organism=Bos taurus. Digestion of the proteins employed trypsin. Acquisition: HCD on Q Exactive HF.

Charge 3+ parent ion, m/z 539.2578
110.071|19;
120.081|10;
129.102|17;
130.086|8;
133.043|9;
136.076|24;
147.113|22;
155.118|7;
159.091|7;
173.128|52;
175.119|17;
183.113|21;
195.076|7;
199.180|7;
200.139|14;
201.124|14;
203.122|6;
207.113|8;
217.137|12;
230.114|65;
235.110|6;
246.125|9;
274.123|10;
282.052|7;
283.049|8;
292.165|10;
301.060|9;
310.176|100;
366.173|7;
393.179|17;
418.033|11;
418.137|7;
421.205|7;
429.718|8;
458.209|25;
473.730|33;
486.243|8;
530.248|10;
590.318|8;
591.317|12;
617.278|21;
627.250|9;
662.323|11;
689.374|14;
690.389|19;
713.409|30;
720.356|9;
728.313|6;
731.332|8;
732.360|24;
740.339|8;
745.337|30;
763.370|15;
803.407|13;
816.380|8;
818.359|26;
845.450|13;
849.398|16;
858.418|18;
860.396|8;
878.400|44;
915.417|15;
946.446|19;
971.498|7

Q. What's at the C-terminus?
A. It is arginine (R).

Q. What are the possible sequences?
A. QVC[Carbamidomethyl]EQLIQSHMSR 99%

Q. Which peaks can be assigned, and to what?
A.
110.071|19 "immonium H";
120.081|10 "?";
129.102|17 "?";
130.086|8 "?";
133.043|9 "immonium C(cam)";
136.076|24 "?";
147.113|22 "?";
155.118|7 "?";
159.091|7 "?";
173.128|52 "?";
175.119|17 "y1";
183.113|21 "?";
195.076|7 "?";
199.180|7 "?";
200.139|14 "a2";
201.124|14 "?";
203.122|6 "?";
207.113|8 "?";
217.137|12 "?";
230.114|65 "?";
235.110|6 "?";
246.125|9 "?";
274.123|10 "?";
282.052|7 "?";
283.049|8 "?";
292.165|10 "?";
301.060|9 "?";
310.176|100 "?";
366.173|7 "?";
393.179|17 "?";
418.033|11 "?";
418.137|7 "?";
421.205|7 "y7-NH3++";
429.718|8 "y7++";
458.209|25 "?";
473.730|33 "?";
486.243|8 "?";
530.248|10 "y4";
590.318|8 "?";
591.317|12 "?";
617.278|21 "y5";
627.250|9 "b5-H2O";
662.323|11 "?";
689.374|14 "?";
690.389|19 "?";
713.409|30 "?";
720.356|9 "?";
728.313|6 "y6-NH3";
731.332|8 "?";
732.360|24 "?";
740.339|8 "b6-H2O";
745.337|30 "y6";
763.370|15 "?";
803.407|13 "?";
816.380|8 "?";
818.359|26 "?";
845.450|13 "?";
849.398|16 "?";
858.418|18 "y7";
860.396|8 "?";
878.400|44 "?";
915.417|15 "?";
946.446|19 "?";
971.498|7 "y8"
Looks chimeric with: MPEEMLAEK (2+, m/z 539.25): y1 (147.113) | y5 (591.317) | y6 (720.356) | y7 (849.398) | y8 (946.446)